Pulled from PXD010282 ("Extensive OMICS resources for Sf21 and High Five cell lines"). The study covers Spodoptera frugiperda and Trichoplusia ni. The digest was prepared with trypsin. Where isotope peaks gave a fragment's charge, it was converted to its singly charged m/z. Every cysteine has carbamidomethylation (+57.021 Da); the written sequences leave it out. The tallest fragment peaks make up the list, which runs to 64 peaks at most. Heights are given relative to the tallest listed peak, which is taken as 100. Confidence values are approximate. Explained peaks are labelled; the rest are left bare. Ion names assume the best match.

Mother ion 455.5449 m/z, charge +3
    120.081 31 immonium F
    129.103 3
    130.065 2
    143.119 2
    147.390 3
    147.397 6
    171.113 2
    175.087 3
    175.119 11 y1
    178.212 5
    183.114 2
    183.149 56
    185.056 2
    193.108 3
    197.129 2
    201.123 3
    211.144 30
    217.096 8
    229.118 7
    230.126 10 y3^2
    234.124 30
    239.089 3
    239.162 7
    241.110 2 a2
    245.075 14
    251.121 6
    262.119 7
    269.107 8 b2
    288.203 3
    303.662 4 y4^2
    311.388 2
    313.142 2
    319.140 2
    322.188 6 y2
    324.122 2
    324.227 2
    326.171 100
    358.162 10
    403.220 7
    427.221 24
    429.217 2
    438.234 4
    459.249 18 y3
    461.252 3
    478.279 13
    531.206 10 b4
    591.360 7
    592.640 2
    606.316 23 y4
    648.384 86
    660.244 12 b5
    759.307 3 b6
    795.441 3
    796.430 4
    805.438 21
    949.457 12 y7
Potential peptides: {"HMFDEVFHFR": "99%"}
Chemical formula: C64H85N17O15S | Calculated mass: 1363.6132 Da | Precursor error: -0.2 ppm | Explained intensity: 23% | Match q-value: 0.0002 | Protein: Neuronal membrane glycoprotein M6-a (LOC113493535, A0A7E5VGD2) | Location: 43-52 | Organism: Trichoplusia ni | Residues whose order the peaks leave open: H1-M2